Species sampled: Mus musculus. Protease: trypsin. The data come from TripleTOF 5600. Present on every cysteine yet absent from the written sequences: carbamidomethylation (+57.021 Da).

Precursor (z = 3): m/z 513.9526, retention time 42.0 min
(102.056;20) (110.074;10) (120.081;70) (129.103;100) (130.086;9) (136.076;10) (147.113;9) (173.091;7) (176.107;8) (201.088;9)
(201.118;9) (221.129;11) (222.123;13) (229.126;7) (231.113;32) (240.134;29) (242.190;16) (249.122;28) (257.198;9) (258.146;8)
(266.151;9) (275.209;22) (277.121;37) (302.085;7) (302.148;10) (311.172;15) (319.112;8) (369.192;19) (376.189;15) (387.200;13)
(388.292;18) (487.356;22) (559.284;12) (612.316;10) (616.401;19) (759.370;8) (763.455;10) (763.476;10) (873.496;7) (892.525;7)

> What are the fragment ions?
102.056 [a1], 120.081 [Imm-F], 129.103 [y1-H2O], 130.086 [y1-NH3], 147.113 [y1], 240.134 [b2-H2O], 257.198 [y2-H2O], 258.146 [b2], 275.209 [y2], 376.189 [int FEV], 387.200 [b3-H2O], 388.292 [y3], 487.356 [y4], 559.284 [b5-H2O], 616.401 [y5], 759.370 [b7-H2O], 763.476 [y6], 892.525 [y7]

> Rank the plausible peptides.
EKFTAAEFEVLKK, 99%